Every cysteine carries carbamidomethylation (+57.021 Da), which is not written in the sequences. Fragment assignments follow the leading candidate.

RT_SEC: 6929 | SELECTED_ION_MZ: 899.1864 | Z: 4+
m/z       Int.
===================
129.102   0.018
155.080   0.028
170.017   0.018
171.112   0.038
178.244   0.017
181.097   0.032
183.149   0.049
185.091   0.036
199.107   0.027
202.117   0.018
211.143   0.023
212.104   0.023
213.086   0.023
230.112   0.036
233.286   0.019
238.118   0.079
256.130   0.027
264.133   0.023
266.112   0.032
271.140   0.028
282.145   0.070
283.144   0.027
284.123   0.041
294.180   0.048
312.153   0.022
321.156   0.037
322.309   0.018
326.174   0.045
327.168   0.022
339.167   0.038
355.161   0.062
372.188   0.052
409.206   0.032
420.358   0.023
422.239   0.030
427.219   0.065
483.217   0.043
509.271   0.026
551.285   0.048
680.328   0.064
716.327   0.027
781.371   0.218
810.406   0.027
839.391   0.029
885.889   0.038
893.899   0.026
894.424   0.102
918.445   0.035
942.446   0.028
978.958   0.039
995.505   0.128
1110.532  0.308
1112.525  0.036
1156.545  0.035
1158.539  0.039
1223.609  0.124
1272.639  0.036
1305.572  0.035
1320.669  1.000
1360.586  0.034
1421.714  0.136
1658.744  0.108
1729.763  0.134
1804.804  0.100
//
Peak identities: y2 +FK at 294.180; y3 +Q at 422.239; y4 +E at 551.285; y5 +E at 680.328; y6 +T at 781.371; y8 +TI at 995.505; y9 +D at 1110.532; y10 +I at 1223.609; y11 +P at 1320.669; y12 +T at 1421.714; y14 2+ +PT at 810.406; b2 +QT at 230.112; b4 +AA at 372.188; b17 at 1804.804; y1-H2O at 129.102; b2-H2O at 212.104; b2-NH3 at 213.086; b3-H2O at 283.144; b3-NH3 at 284.123; b4-NH3 at 355.161; b5-NH3 at 483.217; b13-NH3 2+ at 716.327; b15-H2O at 1658.744; b16-H2O at 1729.763; b17-H2O 2+ at 893.899; b19-H2O 2+ at 978.958; a2 at 202.117; int GP at 155.080; int GL at 171.112; int PT-H2O at 181.097; int PI-CO at 183.149; int PT at 199.107; int PI at 211.143; int GPT-H2O at 238.118; int GPT at 256.130; int AAQ at 271.140; int TPID at 427.219
Match: QTAAQFGDFHVM(+15.99)VNNAGLGPTTPIDTITEEQFK
Probability: 0.90
Formula: C158H241N41O53S | Theoretical neutral mass: 3592.7144 Da | Mass error: +0.6 ppm | Explained intensity: 78% | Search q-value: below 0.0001 | Species: Staphylococcus aureus

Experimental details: Organism of origin: Staphylococcus aureus. Protease: trypsin. Measured on Orbitrap Fusion Lumos.